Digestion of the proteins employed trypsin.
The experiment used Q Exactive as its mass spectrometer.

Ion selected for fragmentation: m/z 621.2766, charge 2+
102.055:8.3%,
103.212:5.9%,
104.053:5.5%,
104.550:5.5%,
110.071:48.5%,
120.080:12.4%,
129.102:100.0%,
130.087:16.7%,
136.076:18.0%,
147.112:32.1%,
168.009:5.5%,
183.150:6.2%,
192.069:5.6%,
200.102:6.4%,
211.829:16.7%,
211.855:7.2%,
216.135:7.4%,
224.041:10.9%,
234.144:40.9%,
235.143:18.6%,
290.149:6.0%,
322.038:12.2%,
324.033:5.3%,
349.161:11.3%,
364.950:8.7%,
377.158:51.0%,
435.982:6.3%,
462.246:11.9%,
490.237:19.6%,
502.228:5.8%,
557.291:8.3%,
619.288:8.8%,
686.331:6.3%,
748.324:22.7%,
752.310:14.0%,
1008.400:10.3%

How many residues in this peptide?
It contains 10 residues.

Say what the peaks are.
147.112 -> y1 +K | 234.144 -> y2 +S | 752.310 -> y6 | 377.158 -> b3 +[Gln->pyro-Glu]-QQH | 490.237 -> b4 +I | 619.288 -> b5 +E | 748.324 -> b6 +E | 1008.400 -> b8 +ME | 129.102 -> y1-H2O | 130.087 -> y1-NH3 | 216.135 -> y2-H2O | 349.161 -> a3 | 462.246 -> a4 | 102.055 -> E immonium | 104.053 -> M immonium | 110.071 -> H immonium

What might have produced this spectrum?
[Gln->pyro-Glu]-QQHIEEMESK (confidence 99%)

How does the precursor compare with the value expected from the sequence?
Error -0.6 ppm vs. calculated m/z 621.2770.

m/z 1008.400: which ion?
Peak m/z 1008.400 -> b8: the first 8 residues (QQHIEEME), charge 1+.

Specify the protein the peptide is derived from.
Ribonuclease Y (rny, O31774), residues 123 to 132.